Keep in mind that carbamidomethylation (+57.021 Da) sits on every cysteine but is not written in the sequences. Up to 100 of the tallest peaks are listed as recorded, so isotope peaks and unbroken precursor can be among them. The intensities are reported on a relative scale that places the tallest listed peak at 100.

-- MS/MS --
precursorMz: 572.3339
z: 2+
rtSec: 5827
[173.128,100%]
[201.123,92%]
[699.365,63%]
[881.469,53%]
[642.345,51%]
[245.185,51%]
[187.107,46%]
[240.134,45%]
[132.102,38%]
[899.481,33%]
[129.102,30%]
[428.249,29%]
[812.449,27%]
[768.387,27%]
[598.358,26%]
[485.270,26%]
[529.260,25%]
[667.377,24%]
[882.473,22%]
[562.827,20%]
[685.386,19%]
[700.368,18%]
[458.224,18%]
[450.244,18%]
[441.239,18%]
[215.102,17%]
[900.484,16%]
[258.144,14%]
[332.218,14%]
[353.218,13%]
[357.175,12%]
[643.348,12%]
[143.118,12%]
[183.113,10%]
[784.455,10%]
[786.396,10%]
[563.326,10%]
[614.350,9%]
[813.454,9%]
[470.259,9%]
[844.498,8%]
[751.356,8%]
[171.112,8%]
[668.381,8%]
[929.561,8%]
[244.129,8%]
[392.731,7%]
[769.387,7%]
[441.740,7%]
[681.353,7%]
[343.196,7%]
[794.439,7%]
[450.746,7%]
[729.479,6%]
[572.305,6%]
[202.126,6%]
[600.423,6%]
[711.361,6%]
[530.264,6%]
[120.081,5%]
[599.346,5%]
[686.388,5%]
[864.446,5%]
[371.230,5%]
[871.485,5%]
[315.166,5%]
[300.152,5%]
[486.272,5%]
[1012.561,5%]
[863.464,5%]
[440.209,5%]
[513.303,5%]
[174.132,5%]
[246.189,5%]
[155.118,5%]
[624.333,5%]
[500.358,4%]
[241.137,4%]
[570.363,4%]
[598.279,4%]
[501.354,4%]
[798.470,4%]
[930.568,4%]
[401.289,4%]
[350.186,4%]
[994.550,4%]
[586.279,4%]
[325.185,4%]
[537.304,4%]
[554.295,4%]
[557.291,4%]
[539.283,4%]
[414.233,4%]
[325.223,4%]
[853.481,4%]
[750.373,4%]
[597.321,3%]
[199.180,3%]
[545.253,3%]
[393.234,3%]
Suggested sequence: DVKDAIGISLL, probability 99%
Modified residues: none; Precursor error: -1.3 ppm; Share of listed intensity explained: 73%; Backbone bonds with an ion: 9 of 10; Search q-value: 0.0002; Protein match: N-acylneuraminate cytidylyltransferase (CMAS, Q8NFW8); Order taken from the database: D1-V2
Labelled peaks:
y1 132.102
int. IG-CO 143.118
int. IG 171.112
int. IS-CO 173.128
int. IS-CO M+1 174.132
int. IS-H2O 183.113
a2 187.107
int. IS 201.123
int. IS M+1 202.126
b2 215.102
int. GIS-H2O 240.134
int. GIS-H2O M+1 241.137
int. KD 244.129
y2 245.185
y2 M+1 246.189
int. GIS 258.144
int. DAI 300.152
int. KDA 315.166
b3-H2O 325.185
y3 332.218
b3 343.196
b7^2+ 350.186
int. DAIG 357.175
int. IGIS 371.230
int. VKDA 414.233
int. KDAI 428.249
b4-H2O 440.209
b9-H2O^2+ 441.239
b9-H2O^2+ M+1 441.740
b9^2+ 450.244
b9^2+ M+1 450.746
b4 458.224
b5 529.260
b5 M+1 530.264
a6 614.350
b6-H2O 624.333
b6 642.345
b6 M+1 643.348
b7-H2O 681.353
b7 699.365
b7 M+1 700.368
a8 784.455
b8-H2O 794.439
b8 812.449
b8 M+1 813.454
a9 871.485
b9-H2O 881.469
b9-H2O M+1 882.473
b9 899.481
b9 M+1 900.484
y9 929.561
y9 M+1 930.568
b10-H2O 994.550
b10 1012.561

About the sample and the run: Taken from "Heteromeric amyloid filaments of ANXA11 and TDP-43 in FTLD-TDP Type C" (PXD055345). Taxonomy: Homo sapiens. Conditions of this sample: material: prefrontal cortex, sarkosyl-insoluble filament extract; clinical group: FTLD-TDP type C; extract: sarkosyl-insoluble, chymotrypsin digest; fraction: 4. enzyme=chymotrypsin. Fragmentation was carried out by HCD, with Q Exactive Plus as the instrument.